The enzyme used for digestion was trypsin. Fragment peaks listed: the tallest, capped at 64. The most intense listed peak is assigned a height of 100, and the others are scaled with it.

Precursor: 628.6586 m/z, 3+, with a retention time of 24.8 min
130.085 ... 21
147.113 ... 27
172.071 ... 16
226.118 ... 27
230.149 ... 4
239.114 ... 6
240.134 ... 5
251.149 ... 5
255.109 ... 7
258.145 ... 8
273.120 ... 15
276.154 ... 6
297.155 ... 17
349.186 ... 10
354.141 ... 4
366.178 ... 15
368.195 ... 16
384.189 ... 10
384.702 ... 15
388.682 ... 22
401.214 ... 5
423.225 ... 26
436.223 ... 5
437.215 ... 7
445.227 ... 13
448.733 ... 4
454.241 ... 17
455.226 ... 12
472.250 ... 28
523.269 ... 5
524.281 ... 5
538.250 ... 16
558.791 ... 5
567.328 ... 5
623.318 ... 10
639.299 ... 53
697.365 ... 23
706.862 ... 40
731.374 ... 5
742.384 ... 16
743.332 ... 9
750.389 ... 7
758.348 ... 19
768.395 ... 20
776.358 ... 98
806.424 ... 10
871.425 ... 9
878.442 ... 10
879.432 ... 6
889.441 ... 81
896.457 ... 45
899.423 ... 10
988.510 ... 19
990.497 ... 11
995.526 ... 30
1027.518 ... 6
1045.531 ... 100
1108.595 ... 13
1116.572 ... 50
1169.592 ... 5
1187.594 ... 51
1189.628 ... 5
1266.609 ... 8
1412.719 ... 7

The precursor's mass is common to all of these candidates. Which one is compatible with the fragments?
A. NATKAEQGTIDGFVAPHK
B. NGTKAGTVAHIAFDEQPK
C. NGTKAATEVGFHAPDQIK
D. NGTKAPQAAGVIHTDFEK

D - NGTKAPQAAGVIHTDFEK. For the b and y ions, the match counts are 1 for A, 9 for B, 9 for C and 32 for D.

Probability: 99%
Interpreted peaks: 1045.531 (y9), 776.358 (y6), 889.441 (y7), 639.299 (y5), 1187.594 (y11), 1116.572 (y10), 896.457 (b10), 706.862 (y13++), 995.526 (b11), 472.250 (b5), 147.113 (y1), 226.118 (PQ internal), 423.225 (y3), 697.365 (b7), 388.682 (y6++), 130.085 (y1-NH3), 768.395 (b8), 758.348 (y6-H2O), 988.510 (y8), 454.241 (b5-H2O), 297.155 (APQ internal), 368.195 (APQA internal), 172.071 (b2), 742.384 (y14++), 538.250 (y4), 384.702 (b8++), 273.120 (b3), 1108.595 (b12), 445.227 (y7++), 455.226 (b5-NH3), 806.424 (y15++), 384.189 (b4-NH3), 878.442 (b10-H2O), 349.186 (b7++), 871.425 (y7-H2O), 258.145 (y2-H2O), 1412.719 (y13), 255.109 (b3-H2O), 750.389 (b8-H2O), 239.114 (HT internal), 276.154 (y2), 1027.518 (y9-H2O), 879.432 (b10-NH3), 524.281 (PQAAGV internal), 523.269 (y9++), 558.791 (y10++), 1169.592 (y11-H2O), 731.374 (b15++), 436.223 (y7-H2O++), 401.214 (b4), 251.149 (IH internal), 448.733 (b10++), 354.141 (HTD internal), 230.149 (TK internal)